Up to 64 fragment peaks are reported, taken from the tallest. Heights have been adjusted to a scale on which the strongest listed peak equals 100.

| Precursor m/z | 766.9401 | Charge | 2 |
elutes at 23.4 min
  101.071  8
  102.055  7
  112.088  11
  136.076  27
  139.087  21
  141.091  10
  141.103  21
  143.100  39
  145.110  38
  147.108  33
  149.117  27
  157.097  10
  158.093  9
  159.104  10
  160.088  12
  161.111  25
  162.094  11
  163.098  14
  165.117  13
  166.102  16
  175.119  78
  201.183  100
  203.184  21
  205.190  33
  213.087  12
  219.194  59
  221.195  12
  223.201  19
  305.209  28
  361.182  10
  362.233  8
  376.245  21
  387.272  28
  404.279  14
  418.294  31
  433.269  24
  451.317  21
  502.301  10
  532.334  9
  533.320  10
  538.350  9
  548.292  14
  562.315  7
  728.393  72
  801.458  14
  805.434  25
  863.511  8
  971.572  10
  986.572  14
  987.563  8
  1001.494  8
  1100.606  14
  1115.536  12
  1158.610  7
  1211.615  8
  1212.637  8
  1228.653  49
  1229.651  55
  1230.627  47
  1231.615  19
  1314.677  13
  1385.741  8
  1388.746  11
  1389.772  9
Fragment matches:
y1 +R	175.119
y7	801.458
y9 +AV	971.572
y10 +E	1100.606
b1 +(+304.21)-Q	433.269
b2 +E	562.315
y1-NH3	158.093
imm(Q)	101.071
imm(E)	102.055
imm(R-NH3)	112.088
Likeliest peptide: (+304.21)-QEAVSLLQGQR
Estimated confidence: 90%
Modified residues: an iTRAQ 8-plex tag on the N-terminus
Theoretical neutral mass: 1531.8625 Da
Bond coverage: 4 of 10
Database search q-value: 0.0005
Precursor neutral mass: 1531.866 Da
Order not fixed by the main ion series: A3-V4, S5-Q10

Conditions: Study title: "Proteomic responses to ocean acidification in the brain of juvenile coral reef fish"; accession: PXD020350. In terms of species, the sample is from Acanthochromis polyacanthus. Sample details: material: whole brain; time: juvenile, 5 weeks old; extract: protein, tryptic peptides, SCX fractionated; mixed channels: control and elevated CO2 (short-term, long-term, inter-generational) for sensitive and tolerant parental phenotypes. The digestion used trypsin. Source instrument: Q Exactive HF.